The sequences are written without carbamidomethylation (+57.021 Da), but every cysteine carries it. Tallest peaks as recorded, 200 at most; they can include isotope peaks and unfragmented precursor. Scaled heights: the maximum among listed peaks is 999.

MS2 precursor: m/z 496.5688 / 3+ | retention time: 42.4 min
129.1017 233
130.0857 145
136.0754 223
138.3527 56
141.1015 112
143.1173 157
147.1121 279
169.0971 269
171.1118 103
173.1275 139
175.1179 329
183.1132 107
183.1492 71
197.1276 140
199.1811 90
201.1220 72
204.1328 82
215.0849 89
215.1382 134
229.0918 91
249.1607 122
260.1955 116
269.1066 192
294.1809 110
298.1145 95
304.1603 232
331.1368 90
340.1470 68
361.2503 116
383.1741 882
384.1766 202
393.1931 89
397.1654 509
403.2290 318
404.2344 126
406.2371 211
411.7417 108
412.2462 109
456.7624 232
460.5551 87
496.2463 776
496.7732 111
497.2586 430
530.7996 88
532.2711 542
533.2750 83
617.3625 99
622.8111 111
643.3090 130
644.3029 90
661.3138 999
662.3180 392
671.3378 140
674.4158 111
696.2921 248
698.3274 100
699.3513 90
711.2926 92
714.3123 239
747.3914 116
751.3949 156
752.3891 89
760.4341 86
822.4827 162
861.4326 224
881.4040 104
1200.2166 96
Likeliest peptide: MHQVMSIEEVER
Estimated confidence: 99%
PTMs: none | Theoretical neutral mass: 1486.6908 Da | Share of listed intensity explained: 36% | Bonds covered: 9 of 11 | Species: Homo sapiens | Observed mass: 1486.685 Da
Matched peaks:
661.3138,y5
532.2711,y4
397.1654,b3
662.3180,y5 isotope
175.1179,y1
403.2290,y3
696.2921,b6-H2O
714.3123,b6
304.1603,y2
861.4326,y7
269.1066,b2
643.3090,y5-H2O
404.2344,y3 isotope
533.2750,y4 isotope

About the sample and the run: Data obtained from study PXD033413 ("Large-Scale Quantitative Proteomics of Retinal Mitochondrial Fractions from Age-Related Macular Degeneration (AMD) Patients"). The sample comes from Homo sapiens. Conditions of this sample: material: retinal pigment epithelium, organelle-enriched fraction; clinical group: early AMD (Minnesota Grading System stage 2). Digestion of the proteins employed trypsin. Acquisition was done on Orbitrap Fusion Lumos.